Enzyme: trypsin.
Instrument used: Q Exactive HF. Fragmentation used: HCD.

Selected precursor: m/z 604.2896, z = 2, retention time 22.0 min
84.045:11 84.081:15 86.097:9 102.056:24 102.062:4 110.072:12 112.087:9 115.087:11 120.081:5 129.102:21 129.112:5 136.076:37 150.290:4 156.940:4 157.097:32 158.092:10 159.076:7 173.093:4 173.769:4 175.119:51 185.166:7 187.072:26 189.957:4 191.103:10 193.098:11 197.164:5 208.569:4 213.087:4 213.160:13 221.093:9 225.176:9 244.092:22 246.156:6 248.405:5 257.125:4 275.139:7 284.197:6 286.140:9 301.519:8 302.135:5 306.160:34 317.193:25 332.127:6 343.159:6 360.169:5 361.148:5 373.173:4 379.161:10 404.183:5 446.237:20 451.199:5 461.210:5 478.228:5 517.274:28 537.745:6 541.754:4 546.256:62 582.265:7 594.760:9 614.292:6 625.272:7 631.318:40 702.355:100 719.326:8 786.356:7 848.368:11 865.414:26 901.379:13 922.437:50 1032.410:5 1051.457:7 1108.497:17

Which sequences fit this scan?
VGEGYANAEAAR, 99%

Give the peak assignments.
m/z 702.36: y7
m/z 175.12: y1
m/z 922.44: y9
m/z 631.32: y6
m/z 136.08: immonium Y
m/z 157.10: b2
m/z 517.27: y5
m/z 865.41: y8
m/z 187.07: int. GE
m/z 317.19: y3
m/z 102.06: immonium E
m/z 244.09: int. GEG
m/z 129.10: a2
m/z 446.24: y4
m/z 1108.50: y11
m/z 193.10: int. GY-28
m/z 84.05: immonium E-18
m/z 158.09: y1-17
m/z 286.14: b3
m/z 112.09: immonium R-17
m/z 221.09: int. GY
m/z 159.08: int. GE-28
m/z 614.29: y6-17
m/z 343.16: b4
m/z 246.16: y2
m/z 129.11: immonium R
m/z 257.13: int. ANA

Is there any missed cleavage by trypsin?
The peptide contains none.

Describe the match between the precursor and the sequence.
m/z (calc) = 604.2887; error = +1.4 ppm.

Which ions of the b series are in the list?
b2, b3 and b4.